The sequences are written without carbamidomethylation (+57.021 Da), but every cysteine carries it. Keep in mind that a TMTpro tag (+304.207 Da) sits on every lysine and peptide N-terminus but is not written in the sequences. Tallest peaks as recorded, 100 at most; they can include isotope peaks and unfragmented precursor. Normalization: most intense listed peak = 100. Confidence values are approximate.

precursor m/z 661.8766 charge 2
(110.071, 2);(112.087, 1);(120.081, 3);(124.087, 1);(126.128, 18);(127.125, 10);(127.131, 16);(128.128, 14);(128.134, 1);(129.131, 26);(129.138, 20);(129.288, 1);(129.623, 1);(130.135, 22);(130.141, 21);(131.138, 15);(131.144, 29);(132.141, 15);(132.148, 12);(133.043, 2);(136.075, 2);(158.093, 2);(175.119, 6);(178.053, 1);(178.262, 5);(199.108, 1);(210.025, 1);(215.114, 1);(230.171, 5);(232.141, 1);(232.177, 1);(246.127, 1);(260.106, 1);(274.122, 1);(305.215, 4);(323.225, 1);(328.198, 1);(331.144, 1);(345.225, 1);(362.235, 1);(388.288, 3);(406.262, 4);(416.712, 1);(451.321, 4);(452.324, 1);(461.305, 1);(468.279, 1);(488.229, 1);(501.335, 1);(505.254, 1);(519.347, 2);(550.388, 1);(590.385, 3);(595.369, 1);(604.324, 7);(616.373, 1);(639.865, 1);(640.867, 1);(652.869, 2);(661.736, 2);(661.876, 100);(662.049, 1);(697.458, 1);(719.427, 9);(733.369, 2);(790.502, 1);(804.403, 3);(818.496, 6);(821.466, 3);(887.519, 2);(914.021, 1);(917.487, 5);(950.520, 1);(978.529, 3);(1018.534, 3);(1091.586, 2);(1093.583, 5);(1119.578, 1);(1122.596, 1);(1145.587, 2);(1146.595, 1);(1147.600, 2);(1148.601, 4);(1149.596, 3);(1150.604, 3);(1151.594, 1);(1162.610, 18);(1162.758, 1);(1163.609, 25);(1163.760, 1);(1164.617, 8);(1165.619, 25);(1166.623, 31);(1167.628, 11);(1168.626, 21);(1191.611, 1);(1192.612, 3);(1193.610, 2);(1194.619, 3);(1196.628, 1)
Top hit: TLAEVCLGR, probability 0.99
Mods: only the fixed ones
Formula: C50[13C]7H100N14[15N]2O17S
Theoretical neutral mass: 1321.7349 Da
Precursor error: +2.9 ppm
Matched intensity: 63%
Bonds covered: 8 of 8
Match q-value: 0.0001
Peak identities: 175.12 y1, 232.14 y2, 345.23 y3, 505.25 y4, 604.32 y5, 733.37 y6, 804.40 y7, 917.49 y8, 406.26 b1, 519.35 b2, 590.39 b3, 719.43 b4, 818.50 b5, 978.53 b6, 158.09 y1-NH3, 215.11 y2-NH3, 328.20 y3-NH3, 488.23 y4-NH3, 501.34 b2-H2O, 790.50 a5, 652.87 precursor-H2O 2+, 661.88 precursor 2+, 331.14 int. CLG, 112.09 Imm-R-NH3, 133.04 Imm-C(cam), 305.22 whole tag, 126.13 reporter ion, 127.13 reporter ion, 127.13 reporter ion, 128.13 reporter ion, 128.13 reporter ion, 129.13 reporter ion, 129.14 reporter ion, 130.14 reporter ion, 130.14 reporter ion, 131.14 reporter ion, 131.14 reporter ion, 132.14 reporter ion, 132.15 reporter ion

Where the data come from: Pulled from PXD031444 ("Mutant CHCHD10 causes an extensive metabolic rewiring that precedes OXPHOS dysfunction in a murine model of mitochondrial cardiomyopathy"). The sample is from Mus musculus. Conditions of this sample: material: heart. The proteins had been digested by trypsin. Instrument: Orbitrap Fusion Lumos, HCD.